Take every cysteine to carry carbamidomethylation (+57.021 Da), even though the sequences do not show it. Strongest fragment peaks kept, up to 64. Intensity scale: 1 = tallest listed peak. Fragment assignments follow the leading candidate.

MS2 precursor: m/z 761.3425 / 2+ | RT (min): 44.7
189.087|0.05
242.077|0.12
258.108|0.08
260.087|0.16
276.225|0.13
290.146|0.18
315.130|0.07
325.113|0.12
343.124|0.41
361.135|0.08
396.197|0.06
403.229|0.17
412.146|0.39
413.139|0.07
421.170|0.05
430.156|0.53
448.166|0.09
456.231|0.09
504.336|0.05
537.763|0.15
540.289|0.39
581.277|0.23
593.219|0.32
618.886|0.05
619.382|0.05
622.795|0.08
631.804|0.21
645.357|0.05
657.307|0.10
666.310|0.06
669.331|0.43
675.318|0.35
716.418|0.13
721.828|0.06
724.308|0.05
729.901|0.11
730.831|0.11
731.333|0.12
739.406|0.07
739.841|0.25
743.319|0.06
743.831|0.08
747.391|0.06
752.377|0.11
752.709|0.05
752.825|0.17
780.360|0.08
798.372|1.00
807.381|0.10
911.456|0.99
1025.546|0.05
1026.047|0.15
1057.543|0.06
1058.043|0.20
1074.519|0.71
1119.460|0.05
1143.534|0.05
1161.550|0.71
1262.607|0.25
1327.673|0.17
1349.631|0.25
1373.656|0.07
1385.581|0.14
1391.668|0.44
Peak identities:
- y2, 290.146
- y3, 403.229
- y4, 540.289
- y5, 669.331
- y6, 798.372
- y7, 911.456
- y7 2+, 456.231
- y8, 1074.519
- y8 2+, 537.763
- y9, 1161.550
- y9 2+, 581.277
- y10, 1262.607
- y10 2+, 631.804
- y11, 1349.631
- y11 2+, 675.318
- b2, 260.087
- b3, 361.135
- b4, 448.166
- b6, 724.308
- b9, 1119.460
- y6-H2O, 780.360
- y9-H2O, 1143.534
- y10-H2O 2+, 622.795
- y11-H2O 2+, 666.310
- b2-H2O, 242.077
- b3-H2O, 343.124
- b4-H2O, 430.156
- b5-H2O, 593.219
- p-NH3 2+, 752.825
- int(ST), 189.087
Candidate: [Carbamyl]-ESTSYIEEHIDR
Conf.: very strong, 99%
Modifications: carbamylation on the N-terminus
Formula: C63H96N18O26
Calculated mass: 1520.6743 Da
Matched intensity: 68%
Bond coverage: 10 of 11
Precursor neutral mass: 1520.670 Da
Stretches of unproven order: D11-R12

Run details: The material is from Homo sapiens. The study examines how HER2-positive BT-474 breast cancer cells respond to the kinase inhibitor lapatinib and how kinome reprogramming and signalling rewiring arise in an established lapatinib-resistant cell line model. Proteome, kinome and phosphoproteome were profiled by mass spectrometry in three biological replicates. Experimental condition: strain: BT-474; material: cultured breast cancer cells; extract: full proteome, hydrophilic strong anion exchange fractionation; fraction: 21. Digestion: trypsin. Fragmentation type: HCD.